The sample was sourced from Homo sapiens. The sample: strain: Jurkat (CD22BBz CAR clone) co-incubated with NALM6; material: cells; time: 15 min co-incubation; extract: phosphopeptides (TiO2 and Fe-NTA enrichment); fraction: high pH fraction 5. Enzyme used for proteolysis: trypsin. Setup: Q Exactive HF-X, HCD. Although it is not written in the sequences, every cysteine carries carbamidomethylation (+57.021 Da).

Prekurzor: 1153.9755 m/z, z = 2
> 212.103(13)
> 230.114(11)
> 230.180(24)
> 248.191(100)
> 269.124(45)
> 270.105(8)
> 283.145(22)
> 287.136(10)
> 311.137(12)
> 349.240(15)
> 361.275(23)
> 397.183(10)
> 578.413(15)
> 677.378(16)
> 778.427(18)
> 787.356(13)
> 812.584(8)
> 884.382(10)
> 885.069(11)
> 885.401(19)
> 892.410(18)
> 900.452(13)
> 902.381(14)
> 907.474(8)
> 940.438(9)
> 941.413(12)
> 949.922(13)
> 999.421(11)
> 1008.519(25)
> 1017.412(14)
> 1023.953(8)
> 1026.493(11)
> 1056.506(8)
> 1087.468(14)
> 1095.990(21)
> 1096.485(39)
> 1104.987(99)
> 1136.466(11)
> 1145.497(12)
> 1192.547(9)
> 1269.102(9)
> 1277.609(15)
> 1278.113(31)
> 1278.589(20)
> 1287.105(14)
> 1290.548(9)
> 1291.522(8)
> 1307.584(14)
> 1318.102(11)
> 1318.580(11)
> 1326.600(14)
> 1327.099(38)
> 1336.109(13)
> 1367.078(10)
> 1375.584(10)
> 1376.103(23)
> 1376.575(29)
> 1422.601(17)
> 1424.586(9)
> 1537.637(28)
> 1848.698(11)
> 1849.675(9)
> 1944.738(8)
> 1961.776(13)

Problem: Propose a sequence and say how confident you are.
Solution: YFDNK[Label:2H(4)]DDDS[Phospho]DTETSNDLPK[Label:2H(4)]
ID confidence: 0.98

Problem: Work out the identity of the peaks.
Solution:
- 230.180: y2-H2O
- 248.191: y2
- 283.145: a2
- 311.137: b2
- 361.275: y3
- 677.378: y6
- 778.427: y7
- 787.356: b6
- 884.382: y15++
- 892.410: y16-H3PO4++
- 902.381: b7
- 907.474: y8
- 949.922: y17-H3PO4++
- 1008.519: y9
- 1017.412: b8
- 1104.987: p-H3PO4++
- 1290.548: y11
- 1307.584: y12-H3PO4
- 1537.637: y14-H3PO4
- 1848.698: b16-H3PO4
- 1961.776: b17-H3PO4